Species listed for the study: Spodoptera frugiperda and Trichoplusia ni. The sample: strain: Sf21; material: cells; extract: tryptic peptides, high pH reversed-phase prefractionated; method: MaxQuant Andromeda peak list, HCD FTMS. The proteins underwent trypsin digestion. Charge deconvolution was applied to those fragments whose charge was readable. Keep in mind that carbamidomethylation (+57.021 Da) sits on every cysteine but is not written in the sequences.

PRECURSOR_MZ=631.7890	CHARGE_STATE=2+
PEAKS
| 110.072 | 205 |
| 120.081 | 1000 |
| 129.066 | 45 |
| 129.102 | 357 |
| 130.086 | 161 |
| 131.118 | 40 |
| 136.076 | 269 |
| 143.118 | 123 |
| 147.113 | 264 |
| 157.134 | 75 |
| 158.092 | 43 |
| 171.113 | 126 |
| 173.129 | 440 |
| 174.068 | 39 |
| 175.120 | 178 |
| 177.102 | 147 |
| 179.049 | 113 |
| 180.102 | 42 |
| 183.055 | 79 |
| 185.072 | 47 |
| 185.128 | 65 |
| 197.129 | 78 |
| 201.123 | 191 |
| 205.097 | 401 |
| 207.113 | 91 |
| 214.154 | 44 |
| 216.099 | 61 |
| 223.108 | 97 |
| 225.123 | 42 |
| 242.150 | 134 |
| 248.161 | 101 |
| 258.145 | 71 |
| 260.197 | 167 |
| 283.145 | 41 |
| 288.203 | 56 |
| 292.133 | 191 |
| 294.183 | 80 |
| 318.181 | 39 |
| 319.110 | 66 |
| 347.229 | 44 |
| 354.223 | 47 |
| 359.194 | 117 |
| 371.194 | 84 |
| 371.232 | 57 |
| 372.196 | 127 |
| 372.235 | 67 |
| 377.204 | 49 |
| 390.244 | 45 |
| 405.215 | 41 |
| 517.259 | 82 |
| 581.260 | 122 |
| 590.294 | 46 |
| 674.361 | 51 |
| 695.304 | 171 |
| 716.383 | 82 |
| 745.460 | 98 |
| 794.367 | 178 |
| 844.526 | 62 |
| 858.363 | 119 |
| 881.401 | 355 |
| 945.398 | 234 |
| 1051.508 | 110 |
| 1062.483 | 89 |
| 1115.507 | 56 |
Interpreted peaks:
y1: 147.113
y2: 248.161
y3: 377.204
y5: 581.260
y6: 695.304
y7: 858.363
y8: 945.398
y10: 1115.507
b2: 205.097
b3: 318.181
b4: 405.215
y1-H2O: 129.102
y1-NH3: 130.086
y3-H2O: 359.194
y5-CH4SO: 517.259
y7-CH4SO: 794.367
y8-CH4SO: 881.401
y10-CH4SO: 1051.508
a2: 177.102
int(GLS): 258.145
imm F: 120.081
imm Y: 136.076
Leading candidate: FGLSYNGM[Oxidation]ETK
Conf.: very strong
Calculated mass: 1261.5649 Da
Backbone bonds with an ion: 9 of 10
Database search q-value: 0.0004
Measured neutral mass: 1261.563 Da
Residues whose order the peaks leave open: G7-M8